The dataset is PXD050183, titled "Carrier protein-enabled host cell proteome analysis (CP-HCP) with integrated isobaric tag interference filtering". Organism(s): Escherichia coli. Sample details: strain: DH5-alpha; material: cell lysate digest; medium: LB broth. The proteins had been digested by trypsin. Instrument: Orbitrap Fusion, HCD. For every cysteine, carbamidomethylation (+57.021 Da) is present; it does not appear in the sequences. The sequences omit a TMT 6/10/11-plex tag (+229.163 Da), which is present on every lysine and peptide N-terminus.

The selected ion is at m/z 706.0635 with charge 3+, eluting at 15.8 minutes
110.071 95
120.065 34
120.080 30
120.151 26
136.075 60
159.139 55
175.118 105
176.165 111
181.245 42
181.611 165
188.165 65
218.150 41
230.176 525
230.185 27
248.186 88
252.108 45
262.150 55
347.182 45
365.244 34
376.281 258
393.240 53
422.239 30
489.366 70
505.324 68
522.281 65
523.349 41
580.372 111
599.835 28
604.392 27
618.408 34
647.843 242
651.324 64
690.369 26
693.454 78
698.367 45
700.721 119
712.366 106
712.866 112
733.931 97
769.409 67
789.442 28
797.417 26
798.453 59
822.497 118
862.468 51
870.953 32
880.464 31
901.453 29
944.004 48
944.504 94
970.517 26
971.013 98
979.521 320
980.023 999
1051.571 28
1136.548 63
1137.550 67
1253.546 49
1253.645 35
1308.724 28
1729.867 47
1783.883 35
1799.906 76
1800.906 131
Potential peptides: {"YEEGKNDELGFK": "99%"}
Modified residues: only the fixed ones
Elemental formula: C87[13C]12H153N18[15N]3O29
Intensity explained: 26%
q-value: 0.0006
Neutral mass: 2115.169 Da
Order taken from the database: G4-K5, N6-D7
Peak identities:
110.071 95 ?
120.065 34 ?
120.080 30 imm F
120.151 26 ?
136.075 60 imm Y
159.139 55 ?
175.118 105 ?
176.165 111 ?
181.245 42 ?
181.611 165 ?
188.165 65 ?
218.150 41 ?
230.176 525 ?
230.185 27 ?
248.186 88 ?
252.108 45 ?
262.150 55 ?
347.182 45 ?
365.244 34 a1+
376.281 258 y1+
393.240 53 b1+
422.239 30 ?
489.366 70 ?
505.324 68 ?
522.281 65 b2+
523.349 41 y2+
580.372 111 y3+
599.835 28 ?
604.392 27 ?
618.408 34 ?
647.843 242 b7++
651.324 64 b3+
690.369 26 ?
693.454 78 y4+
698.367 45 ?
700.721 119 ?
712.366 106 b8++
712.866 112 b8++ isotope
733.931 97 ?
769.409 67 ?
789.442 28 y10-NH3++
797.417 26 b10++
798.453 59 ?
822.497 118 y5+
862.468 51 y11++
870.953 32 b11++
880.464 31 ?
901.453 29 ?
944.004 48 ?
944.504 94 ?
970.517 26 ?
971.013 98 ?
979.521 320 ?
980.023 999 ?
1051.571 28 y7+
1136.548 63 ?
1137.550 67 ?
1253.546 49 ?
1253.645 35 ?
1308.724 28 ?
1729.867 47 ?
1783.883 35 ?
1799.906 76 ?
1800.906 131 ?